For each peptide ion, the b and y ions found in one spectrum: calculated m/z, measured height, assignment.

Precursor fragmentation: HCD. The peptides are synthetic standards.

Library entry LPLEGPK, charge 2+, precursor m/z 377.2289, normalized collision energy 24
147.113; 5 = y1
211.144; 7 = b2
244.166; 2 = y2
301.187; 6 = y3
320.687; 100 = y6^2
324.228; 1 = b3
430.230; 4 = y4
543.314; 20 = y5
640.366; 61 = y6

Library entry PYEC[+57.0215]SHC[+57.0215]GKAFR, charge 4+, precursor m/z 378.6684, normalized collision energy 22
175.119; 5 = y1
197.116; 5 = y3^2
261.123; 5 = b2
261.163; 1 = y4^2
289.674; 2 = y5^2
292.482; 4 = y7^3
321.492; 1 = y8^3
322.187; 12 = y2
369.689; 15 = y6^2
373.816; 4 = b9^3
374.836; 7 = y9^3
387.647; 2 = b6^2
390.166; 5 = b3
393.224; 20 = y3
397.495; 4 = b10^3
417.850; 12 = y10^3
438.219; 22 = y7^2
467.663; 2 = b7^2
472.205; 100 = y11^3
481.735; 20 = y8^2
496.173; 6 = b8^2
521.319; 1 = y4
550.197; 1 = b4
560.221; 6 = b9^2
561.750; 52 = y9^2
578.341; 4 = y5
626.271; 24 = y10^2
738.372; 5 = y6

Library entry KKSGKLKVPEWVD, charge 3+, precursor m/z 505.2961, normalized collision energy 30
129.102; 12 = b2^2
134.045; 15 = y1
233.113; 17 = y2
257.197; 3 = b2
265.176; 1 = b5^2
321.719; 1 = b6^2
344.229; 1 = b3
385.766; 1 = b7^2
401.251; 1 = b4
419.193; 1 = y3
435.300; 4 = b8^2
483.827; 1 = b9^2
529.346; 2 = b5
548.348; 21 = b10^2
629.346; 1 = y11^2
641.388; 100 = b11^2
645.288; 1 = y5
690.922; 13 = b12^2
693.393; 1 = y12^2
770.525; 1 = b7
869.593; 4 = b8
872.451; 1 = y7

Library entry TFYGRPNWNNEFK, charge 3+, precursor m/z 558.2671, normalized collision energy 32
147.113; 15 = y1
249.123; 12 = b2
294.181; 20 = y2
537.267; 3 = y4
631.307; 25 = y10^2
651.310; 3 = y5
712.839; 100 = y11^2
722.362; 1 = b6
786.373; 12 = y12^2
837.389; 2 = y6
951.432; 1 = y7
1022.484; 1 = b8
1048.485; 5 = y8
1250.570; 2 = b10

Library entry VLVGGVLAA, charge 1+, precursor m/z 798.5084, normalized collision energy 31
213.160; 37 = b2
274.176; 8 = y3
312.228; 8 = b3
369.250; 4 = b4
426.271; 100 = b5
487.287; 3 = y6
525.340; 46 = b6
586.356; 4 = y7
638.424; 14 = b7
709.461; 7 = b8

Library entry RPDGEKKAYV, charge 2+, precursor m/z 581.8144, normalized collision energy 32
281.150; 22 = y2
369.188; 25 = b3
406.225; 28 = b7^2
441.743; 57 = b8^2
480.282; 11 = y4
523.275; 100 = b9^2
555.252; 14 = b5
683.347; 30 = b6
811.442; 18 = b7
882.479; 24 = b8

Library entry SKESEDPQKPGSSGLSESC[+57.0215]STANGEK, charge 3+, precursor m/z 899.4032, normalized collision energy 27
216.134; 26 = b2
345.177; 9 = b3
447.220; 6 = y4
561.251; 11 = b5
676.278; 67 = b6
706.337; 12 = y7
764.368; 10 = b15^2
834.362; 69 = y17^2
866.367; 15 = y8
872.405; 10 = b17^2
898.410; 11 = y18^2
901.390; 11 = b8
915.921; 9 = b18^2
953.399; 21 = y9
995.937; 6 = b19^2
1010.966; 100 = y20^2
1029.485; 27 = b9
1068.479; 23 = y21^2
1082.442; 15 = y10
1169.474; 29 = y11
1176.516; 19 = y23^2
1241.038; 30 = y24^2
1426.611; 8 = y14
1667.718; 12 = y17

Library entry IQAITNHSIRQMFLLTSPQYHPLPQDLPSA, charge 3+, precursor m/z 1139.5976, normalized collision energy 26
242.150; 16 = b2
274.140; 100 = y3
313.187; 12 = b3
387.224; 12 = y4
697.372; 10 = b12^2
727.362; 12 = y7
770.906; 20 = b13^2
827.448; 31 = b14^2
883.990; 24 = b15^2
934.514; 16 = b16^2
937.499; 17 = y9
978.030; 8 = b17^2
978.537; 8 = b9
1345.715; 13 = b23^2
1393.737; 7 = b12
1462.733; 13 = y13
1572.327; 18 = b27^2

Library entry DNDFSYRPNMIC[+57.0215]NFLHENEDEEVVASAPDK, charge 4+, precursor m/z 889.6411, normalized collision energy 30
147.113; 12 = y1
230.077; 42 = b2
345.104; 39 = b3
359.193; 88 = y3
430.230; 27 = y4
517.262; 36 = y5
588.299; 100 = y6
687.367; 83 = y7
786.436; 26 = y8
915.478; 9 = y9
993.120; 8 = y25^3
1022.131; 40 = y26^3
1071.153; 7 = y27^3
1077.462; 11 = b17^2
1101.984; 22 = y19^2
1109.496; 33 = y28^3
1256.518; 11 = b20^2
1321.040; 13 = b21^2
1435.095; 12 = b23^2

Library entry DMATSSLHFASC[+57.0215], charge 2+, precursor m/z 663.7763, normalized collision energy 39
179.048; 75 = y1
247.075; 100 = b2
266.081; 47 = y2
318.112; 17 = b3
337.118; 3 = y3
419.159; 4 = b4
484.186; 3 = y4
621.245; 19 = y5
734.329; 2 = y6
821.361; 2 = y7
843.367; 4 = b8
908.393; 5 = y8
990.435; 1 = b9
1009.441; 3 = y9
1080.478; 2 = y10

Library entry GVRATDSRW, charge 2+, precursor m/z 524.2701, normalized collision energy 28
157.097; 2 = b2
205.097; 10 = y1
313.198; 3 = b3
344.175; 2 = b7^2
422.225; 10 = b8^2
448.230; 100 = y3
563.257; 2 = y4
600.310; 100 = b6
664.305; 3 = y5
687.342; 2 = b7
735.342; 4 = y6

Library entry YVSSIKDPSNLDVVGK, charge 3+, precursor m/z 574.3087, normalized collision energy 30
147.113; 11 = y1
204.134; 19 = y2
263.139; 33 = b2
303.203; 13 = y3
350.171; 3 = b3
402.271; 8 = y4
464.759; 6 = y9^2
517.298; 9 = y5
586.320; 13 = y11^2
630.382; 14 = y6
642.862; 7 = y12^2
686.378; 8 = y13^2
729.894; 100 = y14^2
744.425; 7 = y7
779.428; 10 = y15^2
793.409; 3 = b7
831.457; 2 = y8
890.462; 2 = b8
928.510; 28 = y9
1043.537; 16 = y10
1171.632; 6 = y11

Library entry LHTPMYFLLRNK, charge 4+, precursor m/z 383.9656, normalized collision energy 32
147.113; 12 = y1
251.150; 57 = b2
261.156; 15 = y2
265.674; 4 = y4^2
322.216; 22 = y5^2
352.198; 50 = b3
395.750; 39 = y6^2
417.257; 22 = y3
449.251; 8 = b4
477.282; 16 = y7^2
530.341; 83 = y4
580.291; 11 = b5
643.425; 100 = y5
790.493; 35 = y6
953.557; 4 = y7